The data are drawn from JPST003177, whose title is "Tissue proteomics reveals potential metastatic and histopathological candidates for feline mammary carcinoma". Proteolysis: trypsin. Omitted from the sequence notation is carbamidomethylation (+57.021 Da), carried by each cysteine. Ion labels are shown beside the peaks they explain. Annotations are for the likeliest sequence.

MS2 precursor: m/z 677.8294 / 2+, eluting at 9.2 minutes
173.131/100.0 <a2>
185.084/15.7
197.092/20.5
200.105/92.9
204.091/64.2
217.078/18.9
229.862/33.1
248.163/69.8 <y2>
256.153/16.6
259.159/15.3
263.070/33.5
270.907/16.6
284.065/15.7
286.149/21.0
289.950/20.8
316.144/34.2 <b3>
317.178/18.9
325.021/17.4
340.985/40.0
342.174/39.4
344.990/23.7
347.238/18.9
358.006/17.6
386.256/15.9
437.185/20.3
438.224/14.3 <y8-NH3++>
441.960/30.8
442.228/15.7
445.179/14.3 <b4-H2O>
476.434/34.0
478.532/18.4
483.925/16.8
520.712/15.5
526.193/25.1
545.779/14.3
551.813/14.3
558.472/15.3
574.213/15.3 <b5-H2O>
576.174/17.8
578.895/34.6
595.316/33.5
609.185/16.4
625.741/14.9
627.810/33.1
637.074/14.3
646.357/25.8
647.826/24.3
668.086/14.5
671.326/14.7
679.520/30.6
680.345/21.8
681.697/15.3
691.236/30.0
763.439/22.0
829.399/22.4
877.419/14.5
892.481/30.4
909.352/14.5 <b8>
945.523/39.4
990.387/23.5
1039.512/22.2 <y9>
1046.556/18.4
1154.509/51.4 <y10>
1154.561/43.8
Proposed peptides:
#1 TVDM[Oxidation]ESTEVVTK (90%)
Mods: oxidation on M4 | Chemical formula: C55H95N13O24S | Matched intensity: 20% | Backbone bonds with an ion: 4 of 11 | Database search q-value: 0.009 | Neutral mass: 1353.644 Da | Order not fixed by the main ion series: T1-V2, M4-E8, T11-K12